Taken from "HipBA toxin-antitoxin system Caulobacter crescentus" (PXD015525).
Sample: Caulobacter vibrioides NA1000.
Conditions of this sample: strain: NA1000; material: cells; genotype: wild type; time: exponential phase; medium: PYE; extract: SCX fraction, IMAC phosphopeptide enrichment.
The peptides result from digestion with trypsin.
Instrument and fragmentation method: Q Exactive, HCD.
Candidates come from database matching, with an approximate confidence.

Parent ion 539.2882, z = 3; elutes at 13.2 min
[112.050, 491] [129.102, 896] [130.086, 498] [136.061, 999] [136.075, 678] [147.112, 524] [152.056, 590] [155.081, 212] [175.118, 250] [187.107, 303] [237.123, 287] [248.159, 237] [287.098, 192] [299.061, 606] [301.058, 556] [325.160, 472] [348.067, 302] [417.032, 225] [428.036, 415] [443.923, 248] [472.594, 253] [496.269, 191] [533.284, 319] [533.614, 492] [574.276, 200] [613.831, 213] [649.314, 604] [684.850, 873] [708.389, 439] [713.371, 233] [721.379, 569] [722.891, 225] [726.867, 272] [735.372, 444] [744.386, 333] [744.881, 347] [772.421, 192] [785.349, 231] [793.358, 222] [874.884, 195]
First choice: GNDVARGDRLTVNTK
Confidence: strong, 90%
Close rivals: -
Formula: C65H114N24O24
Explained intensity: 34%
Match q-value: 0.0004
Protein: OstA-like protein (CCNA_03715, A0A0H3CDU2)
Organism: Caulobacter vibrioides
Ions assigned: 129.10: y1-H2O | 684.85: b13++ | 147.11: y1 | 130.09: y1-NH3 | 533.61: precursor-NH3+++ | 735.37: b14++ | 533.28: precursor-H2O+++ | 726.87: b14-NH3++ | 443.92: y12+++ | 248.16: y2 | 785.35: b8 | 722.89: y13++ | 287.10: b3